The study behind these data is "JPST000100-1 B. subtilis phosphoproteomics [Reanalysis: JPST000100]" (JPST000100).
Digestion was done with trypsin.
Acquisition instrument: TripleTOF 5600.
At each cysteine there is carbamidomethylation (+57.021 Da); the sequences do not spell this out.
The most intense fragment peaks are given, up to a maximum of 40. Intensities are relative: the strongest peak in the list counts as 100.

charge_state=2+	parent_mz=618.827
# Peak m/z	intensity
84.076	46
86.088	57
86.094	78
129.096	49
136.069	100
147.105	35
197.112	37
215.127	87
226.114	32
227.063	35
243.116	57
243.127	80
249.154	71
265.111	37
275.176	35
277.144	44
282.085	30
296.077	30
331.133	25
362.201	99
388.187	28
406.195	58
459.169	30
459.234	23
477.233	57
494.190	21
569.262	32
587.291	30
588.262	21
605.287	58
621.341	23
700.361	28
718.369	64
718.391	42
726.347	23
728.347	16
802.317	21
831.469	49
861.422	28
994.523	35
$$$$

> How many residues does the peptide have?
Its length is 11 residues.

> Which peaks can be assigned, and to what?
- 275.18: y_3
- 362.20: y_4
- 477.23: y_5
- 605.29: y_6
- 718.37: y_7
- 831.47: y_8
- 994.52: y_9
- 406.20: b_3
- 588.26: y_6-NH3
- 700.36: y_7-H2O
- 388.19: b_3-H2O
- 86.09: immonium L/I

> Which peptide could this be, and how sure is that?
{"IEYILQDSGAK": "99%"}

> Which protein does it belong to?
Surfactin synthase subunit 1 (srfAA, P27206), residues 2634 to 2644 (not unique: other genes encoding it, 1).

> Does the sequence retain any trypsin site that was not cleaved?
None were missed.